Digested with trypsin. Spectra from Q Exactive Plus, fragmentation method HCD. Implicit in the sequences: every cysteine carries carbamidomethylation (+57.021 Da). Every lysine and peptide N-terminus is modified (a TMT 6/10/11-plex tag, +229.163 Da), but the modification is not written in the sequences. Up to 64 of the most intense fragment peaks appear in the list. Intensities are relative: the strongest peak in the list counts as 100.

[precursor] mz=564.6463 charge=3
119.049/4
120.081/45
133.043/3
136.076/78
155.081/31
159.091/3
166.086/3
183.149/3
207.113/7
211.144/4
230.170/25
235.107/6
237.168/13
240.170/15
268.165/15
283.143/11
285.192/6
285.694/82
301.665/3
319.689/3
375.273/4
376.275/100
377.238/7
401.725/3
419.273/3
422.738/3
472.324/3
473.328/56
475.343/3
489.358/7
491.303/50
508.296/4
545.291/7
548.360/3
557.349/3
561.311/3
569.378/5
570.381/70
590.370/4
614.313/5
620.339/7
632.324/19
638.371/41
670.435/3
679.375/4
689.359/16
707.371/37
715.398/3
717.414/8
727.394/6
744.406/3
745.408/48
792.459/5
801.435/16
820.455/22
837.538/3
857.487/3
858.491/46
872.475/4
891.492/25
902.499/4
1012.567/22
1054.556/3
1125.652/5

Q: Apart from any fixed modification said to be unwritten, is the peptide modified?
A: No modifications to list.

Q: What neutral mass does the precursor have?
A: Evaluating 3 × (m/z − 1.00728) gives 1690.917 Da.

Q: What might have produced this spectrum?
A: FWGSIAYFDK
Confidence: 0.99
Other contenders: none found

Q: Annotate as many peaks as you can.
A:
imm F 120.081
imm Y 136.076
imm W 159.091
internal AY-CO 207.113
whole tag 230.170
internal AY 235.107
y(3) 2+ 319.689
y(1) 376.275
b(1) 377.238
y(2) 491.303
b(3) 620.339
y(3) 638.371
a(4) 679.375
b(4)-H2O 689.359
b(4) 707.371
a(5) 792.459
y(4) 801.435
b(5) 820.455
y(5) 872.475
b(6) 891.492
b(7) 1054.556

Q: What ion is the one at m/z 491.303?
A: m/z 491.303 is assigned as y(2), that is, the last 2 residues (DK), charge 1+.

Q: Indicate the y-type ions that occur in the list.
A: y1, y2, y3, y4 and y5.

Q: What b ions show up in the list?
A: b1, b3, b4, b5, b6 and b7.

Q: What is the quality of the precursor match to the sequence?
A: By calculation the m/z is 564.6448, which means an error of +2.7 ppm.